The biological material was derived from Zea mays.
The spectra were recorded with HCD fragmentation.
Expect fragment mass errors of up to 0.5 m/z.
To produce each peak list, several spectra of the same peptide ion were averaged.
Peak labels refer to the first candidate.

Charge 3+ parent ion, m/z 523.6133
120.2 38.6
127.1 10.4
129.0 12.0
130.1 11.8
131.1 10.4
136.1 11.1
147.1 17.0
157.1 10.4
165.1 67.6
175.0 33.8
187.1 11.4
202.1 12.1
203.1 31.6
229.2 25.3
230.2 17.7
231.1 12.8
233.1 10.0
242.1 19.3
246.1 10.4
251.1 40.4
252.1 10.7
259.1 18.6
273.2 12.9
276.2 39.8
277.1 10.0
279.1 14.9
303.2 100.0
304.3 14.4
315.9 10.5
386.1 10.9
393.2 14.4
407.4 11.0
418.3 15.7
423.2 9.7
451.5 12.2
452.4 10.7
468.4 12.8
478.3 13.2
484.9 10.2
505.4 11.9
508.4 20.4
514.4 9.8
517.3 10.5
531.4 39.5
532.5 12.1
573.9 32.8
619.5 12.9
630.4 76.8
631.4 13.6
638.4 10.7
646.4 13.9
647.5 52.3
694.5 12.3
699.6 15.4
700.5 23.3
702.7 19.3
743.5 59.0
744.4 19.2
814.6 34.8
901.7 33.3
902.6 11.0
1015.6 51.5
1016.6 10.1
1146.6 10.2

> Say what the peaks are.
175.0 is y1 +R, 303.2 is y2 +K, 418.3 is y3 +D, 531.4 is y4 +L, 630.4 is y5 +V, 315.9 is y5²⁺, 743.5 is y6 +L, 814.6 is y7 +A, 901.7 is y8 +S, 451.5 is y8²⁺, 1015.6 is y9 +N, 508.4 is y9²⁺, 1146.6 is y10 +M, 573.9 is y10²⁺, 647.5 is y11²⁺ +F, 276.2 is b2 +FQ, 423.2 is b3 +F, 120.2 is imm F, 532.5 is y4 isotope, 631.4 is y5 isotope, 744.4 is y6 isotope, 902.6 is y8 isotope, 1016.6 is y9 isotope

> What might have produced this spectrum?
* FQFMNSALVLDKR, probability 0.99

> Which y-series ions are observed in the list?
y1, y2, y3, y4, y5, y6, y7, y8, y9, y10 and y11.